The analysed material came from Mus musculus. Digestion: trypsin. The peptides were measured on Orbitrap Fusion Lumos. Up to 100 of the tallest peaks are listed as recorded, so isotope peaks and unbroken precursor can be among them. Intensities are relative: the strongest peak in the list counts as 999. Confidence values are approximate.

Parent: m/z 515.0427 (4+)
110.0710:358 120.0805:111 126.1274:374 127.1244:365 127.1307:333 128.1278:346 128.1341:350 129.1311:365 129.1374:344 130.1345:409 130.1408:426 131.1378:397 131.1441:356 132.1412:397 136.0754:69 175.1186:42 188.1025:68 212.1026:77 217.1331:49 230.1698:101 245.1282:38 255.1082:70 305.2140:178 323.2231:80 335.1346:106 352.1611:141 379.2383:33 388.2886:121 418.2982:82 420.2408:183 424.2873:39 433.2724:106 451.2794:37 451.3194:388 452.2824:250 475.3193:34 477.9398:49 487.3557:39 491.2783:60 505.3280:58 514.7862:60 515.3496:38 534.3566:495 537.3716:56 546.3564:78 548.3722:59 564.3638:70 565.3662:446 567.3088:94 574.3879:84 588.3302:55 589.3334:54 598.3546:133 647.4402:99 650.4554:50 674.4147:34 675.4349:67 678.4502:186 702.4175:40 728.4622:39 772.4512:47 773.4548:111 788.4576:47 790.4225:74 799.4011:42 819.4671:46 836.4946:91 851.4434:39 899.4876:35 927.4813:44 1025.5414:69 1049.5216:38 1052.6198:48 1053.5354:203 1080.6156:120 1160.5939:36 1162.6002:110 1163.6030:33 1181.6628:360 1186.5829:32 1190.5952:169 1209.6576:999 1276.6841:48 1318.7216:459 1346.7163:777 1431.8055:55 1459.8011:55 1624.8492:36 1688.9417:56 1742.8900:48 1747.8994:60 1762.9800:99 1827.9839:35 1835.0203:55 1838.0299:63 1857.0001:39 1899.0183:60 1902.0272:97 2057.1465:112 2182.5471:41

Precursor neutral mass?
The expression (m/z − 1.00728) × 4 evaluates to 2056.142 Da.

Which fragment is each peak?
451.3194 [y1 +K(+304.21)], 598.3546 [y2 +M(+15.99)], 819.4671 [y10^2], 420.2408 [b1 +(+304.21)-D], 567.3088 [b2 +F], 836.4946 [b4 +LR], 1080.6156 [b6 +PF], 1209.6576 [b7 +E], 1346.7163 [b8 +H], 1459.8011 [b9 +I], 534.3566 [y2-CH4SO], 647.4402 [y3-CH4SO], 1052.6198 [a6], 1181.6628 [a7], 1318.7216 [a8], 1431.8055 [a9], 2057.1465 [prec], 110.0710 [imm(H)], 120.0805 [imm(F)], 305.2140 [cleaved tag], 126.1274 [tag reporter], 127.1244 [tag reporter], 127.1307 [tag reporter], 128.1278 [tag reporter], 128.1341 [tag reporter], 129.1311 [tag reporter], 129.1374 [tag reporter], 130.1345 [tag reporter], 130.1408 [tag reporter], 131.1378 [tag reporter], 131.1441 [tag reporter], 132.1412 [tag reporter]

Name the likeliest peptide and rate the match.
(+304.21)-DFLRPFEHIM(+15.99)K(+304.21)
Conf.: 0.99
Not ruled out: none found

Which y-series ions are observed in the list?
y1, y2 and y10.

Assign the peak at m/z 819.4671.
The ion at m/z 819.4671 is y10^2, corresponding to the last 10 residues (FLRPFEHIMK), charge 2+.

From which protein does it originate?
Brefeldin A-inhibited guanine nucleotide-exchange protein 1 (Arfgef1, G3X9K3), residues 1232 to 1242; number of other genes with the same peptide: 1.